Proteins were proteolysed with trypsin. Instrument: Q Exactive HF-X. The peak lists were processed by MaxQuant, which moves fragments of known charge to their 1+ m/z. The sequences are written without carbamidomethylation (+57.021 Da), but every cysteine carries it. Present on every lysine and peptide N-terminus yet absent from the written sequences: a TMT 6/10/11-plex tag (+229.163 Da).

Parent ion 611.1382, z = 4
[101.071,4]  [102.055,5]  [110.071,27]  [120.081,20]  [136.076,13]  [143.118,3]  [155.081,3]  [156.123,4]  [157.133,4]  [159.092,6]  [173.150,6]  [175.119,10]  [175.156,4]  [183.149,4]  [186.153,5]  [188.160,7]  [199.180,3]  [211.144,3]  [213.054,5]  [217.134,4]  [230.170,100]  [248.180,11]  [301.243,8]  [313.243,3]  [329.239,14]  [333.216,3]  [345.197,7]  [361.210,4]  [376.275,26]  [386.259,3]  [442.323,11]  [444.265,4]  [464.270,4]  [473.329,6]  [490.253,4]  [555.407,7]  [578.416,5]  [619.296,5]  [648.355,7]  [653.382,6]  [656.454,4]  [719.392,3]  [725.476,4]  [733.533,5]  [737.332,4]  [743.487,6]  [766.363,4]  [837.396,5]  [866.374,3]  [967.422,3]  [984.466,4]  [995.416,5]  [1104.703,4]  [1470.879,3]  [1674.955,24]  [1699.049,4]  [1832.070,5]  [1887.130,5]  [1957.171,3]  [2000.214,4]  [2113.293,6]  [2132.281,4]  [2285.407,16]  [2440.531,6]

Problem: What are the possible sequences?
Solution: VILTSPLIRDELEKK
ID confidence: very strong, 99%

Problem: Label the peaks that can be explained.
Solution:
m/z 376.275: y1
m/z 733.533: y2
m/z 1104.703: y5
m/z 1699.049: y10
m/z 1887.130: y12
m/z 2000.214: y13
m/z 2113.293: y14
m/z 329.239: b1
m/z 442.323: b2
m/z 555.407: b3
m/z 656.454: b4
m/z 743.487: b5
m/z 725.476: b5-H2O
m/z 301.243: a1
m/z 102.055: imm(E)
m/z 230.170: tag ion

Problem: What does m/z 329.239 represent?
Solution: The peak at m/z 329.239 is b1: the first residue (V), charge 1+.

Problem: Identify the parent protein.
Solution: Spermatid perinuclear RNA-binding protein (STRBP, Q96SI9), residues 162 to 176.